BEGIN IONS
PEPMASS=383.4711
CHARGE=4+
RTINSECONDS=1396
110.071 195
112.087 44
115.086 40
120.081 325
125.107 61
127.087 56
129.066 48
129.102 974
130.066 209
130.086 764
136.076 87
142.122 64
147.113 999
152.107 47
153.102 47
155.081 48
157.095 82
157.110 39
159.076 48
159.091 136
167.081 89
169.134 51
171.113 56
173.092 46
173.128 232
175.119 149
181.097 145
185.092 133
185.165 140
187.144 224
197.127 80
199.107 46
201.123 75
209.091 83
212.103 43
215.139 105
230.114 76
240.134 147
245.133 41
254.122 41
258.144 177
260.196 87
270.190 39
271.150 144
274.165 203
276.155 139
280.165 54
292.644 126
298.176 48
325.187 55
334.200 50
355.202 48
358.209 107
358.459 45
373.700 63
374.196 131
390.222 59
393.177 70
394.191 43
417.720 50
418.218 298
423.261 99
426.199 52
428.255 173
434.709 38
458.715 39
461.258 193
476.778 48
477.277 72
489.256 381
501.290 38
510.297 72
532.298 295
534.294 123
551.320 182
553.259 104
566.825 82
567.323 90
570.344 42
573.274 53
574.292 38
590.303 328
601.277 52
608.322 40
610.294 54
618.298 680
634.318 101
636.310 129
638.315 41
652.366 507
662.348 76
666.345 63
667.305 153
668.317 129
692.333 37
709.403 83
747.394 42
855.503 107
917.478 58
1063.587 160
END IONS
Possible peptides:
* TPSLPT(-h2o)PPTREPKK, doubtful, 35%
Precursor neutral mass: 1529.855 Da
Identified fragments: y1+ at 147.113, y1-H2O+ at 129.102, y1-NH3+ at 130.086, a3+ at 258.144, y7++ at 428.255, b2-H2O+ at 181.097, y13++++ at 358.209, y7+ at 855.503, y10++ isotope at 567.323, y10++ at 566.825, y13+++ at 477.277, a2+ at 171.113, y8++ at 476.778, b2+ at 199.107, y13++++ isotope at 358.459, imm. R-NH3 at 112.087

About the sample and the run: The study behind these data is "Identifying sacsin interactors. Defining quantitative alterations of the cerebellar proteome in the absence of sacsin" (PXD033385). The study covers Homo sapiens and Mus musculus. The sample: strain: C57BL/6; material: cerebellum; genotype: wild type; extract: whole tissue lysate (8 M urea); method: Orbitrap Exploris 480. Digestion protease: trypsin. Acquired with HCD fragmentation.